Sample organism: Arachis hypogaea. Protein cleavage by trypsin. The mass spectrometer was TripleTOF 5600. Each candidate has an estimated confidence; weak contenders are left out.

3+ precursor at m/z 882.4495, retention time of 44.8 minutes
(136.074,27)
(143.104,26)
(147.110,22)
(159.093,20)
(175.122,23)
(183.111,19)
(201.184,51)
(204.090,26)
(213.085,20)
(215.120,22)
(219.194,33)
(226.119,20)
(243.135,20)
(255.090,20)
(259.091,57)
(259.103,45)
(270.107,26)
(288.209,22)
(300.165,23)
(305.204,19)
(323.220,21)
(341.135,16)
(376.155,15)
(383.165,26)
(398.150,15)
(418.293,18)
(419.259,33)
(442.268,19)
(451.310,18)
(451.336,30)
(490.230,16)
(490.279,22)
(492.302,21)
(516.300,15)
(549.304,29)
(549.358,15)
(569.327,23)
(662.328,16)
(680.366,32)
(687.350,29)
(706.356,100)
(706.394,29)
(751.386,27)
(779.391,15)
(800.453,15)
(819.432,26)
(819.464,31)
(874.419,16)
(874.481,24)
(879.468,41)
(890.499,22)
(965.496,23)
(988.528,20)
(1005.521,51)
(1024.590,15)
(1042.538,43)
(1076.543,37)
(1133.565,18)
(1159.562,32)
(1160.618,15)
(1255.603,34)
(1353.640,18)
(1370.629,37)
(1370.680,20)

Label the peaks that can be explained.
175.122 y_1, 492.302 y_4, 549.304 y_5, 680.366 y_6, 751.386 y_7, 879.468 y_8, 1042.538 y_9, 1255.603 y_11, 419.259 b_1, 706.356 b_4, 819.464 b_5, 890.499 b_6, 1005.521 b_7, 1076.543 b_8, 136.074 Y immonium

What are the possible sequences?
[iTRAQ8plex]-NASEIADATVNNVYQAMGFLGR (0.99)

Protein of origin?
tryptophan--tRNA ligase (Ahy_A08g038705, A0A445BU39), residues 408 to 429; it is shared, with other genes numbering 1.